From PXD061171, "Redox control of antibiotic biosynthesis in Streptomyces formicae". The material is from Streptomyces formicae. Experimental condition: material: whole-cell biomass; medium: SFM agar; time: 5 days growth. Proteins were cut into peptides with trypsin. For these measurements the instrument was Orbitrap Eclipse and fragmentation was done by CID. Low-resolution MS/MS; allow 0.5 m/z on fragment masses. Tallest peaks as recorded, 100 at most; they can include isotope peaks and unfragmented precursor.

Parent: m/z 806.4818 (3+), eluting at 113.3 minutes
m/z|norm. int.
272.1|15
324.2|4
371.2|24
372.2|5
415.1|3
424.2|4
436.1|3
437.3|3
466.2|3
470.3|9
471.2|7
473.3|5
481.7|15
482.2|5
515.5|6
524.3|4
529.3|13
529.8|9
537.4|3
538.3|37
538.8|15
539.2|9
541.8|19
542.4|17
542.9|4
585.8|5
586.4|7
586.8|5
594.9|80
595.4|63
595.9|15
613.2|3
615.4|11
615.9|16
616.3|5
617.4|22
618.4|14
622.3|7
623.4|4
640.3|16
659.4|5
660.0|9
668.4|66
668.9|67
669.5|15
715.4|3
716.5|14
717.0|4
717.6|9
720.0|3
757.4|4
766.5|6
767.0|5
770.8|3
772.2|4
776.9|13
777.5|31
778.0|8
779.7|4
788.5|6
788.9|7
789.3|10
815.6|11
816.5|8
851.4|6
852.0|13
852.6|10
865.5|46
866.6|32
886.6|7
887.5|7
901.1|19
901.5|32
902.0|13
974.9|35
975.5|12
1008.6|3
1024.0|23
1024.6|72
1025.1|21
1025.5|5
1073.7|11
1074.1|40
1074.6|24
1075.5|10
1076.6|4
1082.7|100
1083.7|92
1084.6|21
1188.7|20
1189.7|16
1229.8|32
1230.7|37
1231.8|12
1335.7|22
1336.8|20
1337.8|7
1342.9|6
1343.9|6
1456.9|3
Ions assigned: 272.1: y2; 371.2: y3; 372.2: y3 M+1; 470.3: y4; 538.3: b7++; 541.8: y10++; 594.9: b8++; 615.9: y11++; 617.4: y5; 622.3: b3-H2O; 640.3: b3; 659.4: b9-H2O++; 668.4: b9++; 716.5: y6; 717.0: b10++; 766.5: b11++; 777.5: y14++; 815.6: y7; 852.0: b13++; 865.5: b5; 866.6: b5 M+1; 886.6: y8; 901.5: b14++; 974.9: b15++; 975.5: y18++; 1024.0: b16++; 1073.7: b17++; 1082.7: y10; 1188.7: b8; 1189.7: b8 M+1; 1229.8: y11; 1335.7: b9; 1336.8: b9 M+1; 1342.9: y12; 1343.9: y12 M+1
Best match: (tmtpro)-YATPQPLLFPVAVVFVVPR (confident)
Mods: a TMTpro tag on the N-terminus; Chemical formula: C113[13C]7H186N24[15N]2O26; Error: +1.2 ppm; Matched intensity: 49%; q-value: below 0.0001; Neutral mass: 2416.424 Da